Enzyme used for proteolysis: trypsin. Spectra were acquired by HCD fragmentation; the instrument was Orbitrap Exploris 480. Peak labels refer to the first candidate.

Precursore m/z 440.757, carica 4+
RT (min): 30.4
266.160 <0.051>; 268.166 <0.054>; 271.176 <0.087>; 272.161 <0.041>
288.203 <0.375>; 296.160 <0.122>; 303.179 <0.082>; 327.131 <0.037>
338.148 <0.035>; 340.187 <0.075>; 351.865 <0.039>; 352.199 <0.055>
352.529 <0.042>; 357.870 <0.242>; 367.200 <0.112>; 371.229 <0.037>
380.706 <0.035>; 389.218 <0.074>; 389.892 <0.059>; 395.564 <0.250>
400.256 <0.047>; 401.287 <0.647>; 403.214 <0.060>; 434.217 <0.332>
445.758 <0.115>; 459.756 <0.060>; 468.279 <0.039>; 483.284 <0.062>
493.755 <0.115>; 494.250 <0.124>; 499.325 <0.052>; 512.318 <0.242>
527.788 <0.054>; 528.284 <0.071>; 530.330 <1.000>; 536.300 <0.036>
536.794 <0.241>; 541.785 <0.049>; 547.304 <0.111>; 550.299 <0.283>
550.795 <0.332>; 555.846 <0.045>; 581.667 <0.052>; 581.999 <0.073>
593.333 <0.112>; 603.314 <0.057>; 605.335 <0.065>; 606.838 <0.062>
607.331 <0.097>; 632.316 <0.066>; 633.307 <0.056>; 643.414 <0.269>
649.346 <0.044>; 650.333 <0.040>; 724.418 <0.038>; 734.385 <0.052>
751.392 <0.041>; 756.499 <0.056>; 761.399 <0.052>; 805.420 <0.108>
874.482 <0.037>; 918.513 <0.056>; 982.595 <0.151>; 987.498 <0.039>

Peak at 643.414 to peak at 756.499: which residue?
With a residue mass of 113.084, leucine or isoleucine (L/I) matches the gap of 113.085.

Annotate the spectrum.
266.160 → internal HK
271.176 → y2-NH3+
288.203 → y2+
296.160 → b3-NH3+
338.148 → internal AEH
340.187 → internal PEL
367.200 → b4-NH3+
380.706 → b7-H2O++
401.287 → y3+
468.279 → internal KPEL
483.284 → y12+++
493.755 → b9-H2O++
494.250 → b9-NH3++
512.318 → y4-H2O+
530.330 → y4+
550.299 → b10-H2O++
550.795 → b10-NH3++
555.846 → y9++
606.838 → b11-H2O++
607.331 → b11-NH3++
632.316 → b6-H2O+
643.414 → y5+
650.333 → b6+
724.418 → y12++
756.499 → y6+
761.399 → b7-NH3+
982.595 → y8+
987.498 → b9-NH3+

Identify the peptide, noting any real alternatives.
QALAEHKPELLELLR
How sure: secure, 99%

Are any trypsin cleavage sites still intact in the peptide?
Zero.

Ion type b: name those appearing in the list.
b6.